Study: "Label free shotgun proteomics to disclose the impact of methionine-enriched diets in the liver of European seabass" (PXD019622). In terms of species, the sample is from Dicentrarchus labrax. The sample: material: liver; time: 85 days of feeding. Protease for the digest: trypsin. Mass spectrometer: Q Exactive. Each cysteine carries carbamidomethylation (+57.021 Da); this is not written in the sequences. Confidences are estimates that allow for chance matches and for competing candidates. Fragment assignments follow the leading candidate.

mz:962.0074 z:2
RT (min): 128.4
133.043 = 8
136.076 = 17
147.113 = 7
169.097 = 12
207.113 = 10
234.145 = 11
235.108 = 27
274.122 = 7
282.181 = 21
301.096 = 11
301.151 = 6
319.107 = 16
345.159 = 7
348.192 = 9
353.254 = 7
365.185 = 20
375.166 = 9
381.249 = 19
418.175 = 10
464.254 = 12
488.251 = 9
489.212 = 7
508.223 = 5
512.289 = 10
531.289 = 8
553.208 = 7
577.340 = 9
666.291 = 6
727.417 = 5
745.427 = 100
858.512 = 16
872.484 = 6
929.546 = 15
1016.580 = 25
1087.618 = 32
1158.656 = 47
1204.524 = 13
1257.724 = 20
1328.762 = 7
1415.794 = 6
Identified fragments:
| m/z | ion |
|---|---|
| 133.043 | imm. C(cam) |
| 136.076 | imm. Y |
| 147.113 | y1 |
| 169.097 | PA internal |
| 207.113 | a2 |
| 234.145 | y2 |
| 235.108 | b2 |
| 274.122 | IC internal |
| 282.181 | AIP internal |
| 301.096 | CSA-H2O internal |
| 301.151 | AASA internal |
| 319.107 | CSA internal |
| 345.159 | AIC internal |
| 348.192 | b3 |
| 365.185 | y3 |
| 381.249 | PALV internal |
| 418.175 | CSAV internal |
| 464.254 | y4 |
| 508.223 | b4 |
| 512.289 | PALVM internal |
| 577.340 | y5 |
| 666.291 | b6 |
| 727.417 | y7-H2O |
| 745.427 | y7 |
| 858.512 | y8 |
| 929.546 | y9 |
| 1016.580 | y10 |
| 1087.618 | y11 |
| 1158.656 | y12 |
| 1257.724 | y13 |
| 1328.762 | y14 |
| 1415.794 | y15 |
Call: YAICSAVAASAIPALVMSK - 99%
Mods: only the fixed ones; Formula: C85H143N21O25S2; Mass error: -0.2 ppm; Backbone bonds with an ion: 16 of 18; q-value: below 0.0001; Protein match: Ribosomal protein L4 (rpl4, A0A8C4DWV1); Residues: 112-130; Protein's organism: Dicentrarchus labrax; Order not shown by the fragments: Y1-A2, P13-A14